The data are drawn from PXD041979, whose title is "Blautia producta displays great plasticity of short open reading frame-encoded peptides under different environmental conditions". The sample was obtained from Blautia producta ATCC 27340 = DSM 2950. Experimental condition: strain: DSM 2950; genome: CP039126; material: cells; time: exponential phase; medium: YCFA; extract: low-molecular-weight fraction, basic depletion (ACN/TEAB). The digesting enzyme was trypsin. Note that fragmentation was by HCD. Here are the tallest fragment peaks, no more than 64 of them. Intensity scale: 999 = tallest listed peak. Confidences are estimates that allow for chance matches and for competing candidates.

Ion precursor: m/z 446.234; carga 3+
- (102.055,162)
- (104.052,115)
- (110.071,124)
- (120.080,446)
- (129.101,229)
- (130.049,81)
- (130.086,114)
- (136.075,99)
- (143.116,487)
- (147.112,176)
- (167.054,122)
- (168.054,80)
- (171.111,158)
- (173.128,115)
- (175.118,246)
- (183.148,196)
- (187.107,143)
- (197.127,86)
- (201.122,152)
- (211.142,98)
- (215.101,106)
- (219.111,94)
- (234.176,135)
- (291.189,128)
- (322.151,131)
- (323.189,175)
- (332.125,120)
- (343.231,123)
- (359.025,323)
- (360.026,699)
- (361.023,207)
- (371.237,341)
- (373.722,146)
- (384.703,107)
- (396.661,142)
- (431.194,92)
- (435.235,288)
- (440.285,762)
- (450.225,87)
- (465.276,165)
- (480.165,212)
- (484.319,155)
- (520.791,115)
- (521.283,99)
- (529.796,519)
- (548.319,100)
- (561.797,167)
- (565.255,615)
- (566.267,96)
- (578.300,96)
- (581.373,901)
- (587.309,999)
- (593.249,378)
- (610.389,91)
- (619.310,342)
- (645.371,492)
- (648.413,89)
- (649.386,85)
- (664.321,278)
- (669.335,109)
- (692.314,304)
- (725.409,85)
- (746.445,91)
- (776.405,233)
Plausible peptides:
1. VDENIVPILM(ox)R, carrying a sodium ion in place of a proton (+21.982 Da) at an undetermined site (90%)
Source protein: DUF1858 domain-containing protein (GXM18_22615, A0ABX6JGS8)
Location: 16-26
Taxon: Blautia producta
Peaks accounted for: 104.052 -> Imm-M, 175.118 -> y1, 187.107 -> a2, 215.101 -> b2, 291.189 -> y5-CH4SO^2+, 322.151 -> y2, 323.189 -> y5^2+, 371.237 -> y3-CH4SO, 435.235 -> y3, 480.165 -> b4, 484.319 -> y4-CH4SO, 529.796 -> y9-CH4SO^2+, 548.319 -> y4, 561.797 -> y9^2+, 565.255 -> a5, 581.373 -> y5-CH4SO, 587.309 -> y10-CH4SO^2+, 593.249 -> b5, 619.310 -> y10^2+, 645.371 -> y5, 664.321 -> a6, 692.314 -> b6